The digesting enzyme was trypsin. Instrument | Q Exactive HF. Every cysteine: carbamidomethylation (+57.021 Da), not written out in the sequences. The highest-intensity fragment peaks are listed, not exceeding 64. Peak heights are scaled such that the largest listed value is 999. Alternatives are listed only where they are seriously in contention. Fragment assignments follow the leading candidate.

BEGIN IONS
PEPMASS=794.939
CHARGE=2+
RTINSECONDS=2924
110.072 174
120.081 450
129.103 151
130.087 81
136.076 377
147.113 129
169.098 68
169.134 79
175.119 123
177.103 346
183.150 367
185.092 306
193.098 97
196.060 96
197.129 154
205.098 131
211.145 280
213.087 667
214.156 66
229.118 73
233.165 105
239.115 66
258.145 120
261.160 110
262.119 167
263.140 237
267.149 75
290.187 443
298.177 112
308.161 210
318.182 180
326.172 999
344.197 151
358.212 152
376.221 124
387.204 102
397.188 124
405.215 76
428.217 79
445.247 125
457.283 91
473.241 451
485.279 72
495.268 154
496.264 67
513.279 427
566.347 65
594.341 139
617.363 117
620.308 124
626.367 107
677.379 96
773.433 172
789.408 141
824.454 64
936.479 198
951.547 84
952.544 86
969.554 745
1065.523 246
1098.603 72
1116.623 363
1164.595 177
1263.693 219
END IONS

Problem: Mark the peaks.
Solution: 110.072 [imm(H)] | 120.081 [imm(F)] | 129.103 [y1-18] | 130.087 [y1-17] | 147.113 [y1] | 169.134 [int(PV-28)] | 183.150 [int(PI-28)] | 185.092 [a2] | 197.129 [int(PV)] | 211.145 [int(PI)] | 213.087 [b2] | 233.165 [int(IF-28)] | 239.115 [int(HT)] | 258.145 [y2-17] | 261.160 [int(IF)] | 298.177 [a3] | 308.161 [b3-18] | 326.172 [b3] | 344.197 [int(FPV)] | 358.212 [y3-18] | 376.221 [y3] | 445.247 [a4] | 457.283 [int(PVFI)] | 473.241 [b4] | 485.279 [y8^2+] | 495.268 [y4-18] | 513.279 [y4] | 594.341 [int(PVFIH)] | 620.308 [b5] | 626.367 [y5] | 773.433 [y6] | 951.547 [y8-18] | 952.544 [y8-18 iso1] | 969.554 [y8] | 1098.603 [y9-18] | 1116.623 [y9] | 1263.693 [y10]

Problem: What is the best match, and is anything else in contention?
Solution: DPIFFPVFIHTQK
Assignment confidence: 99%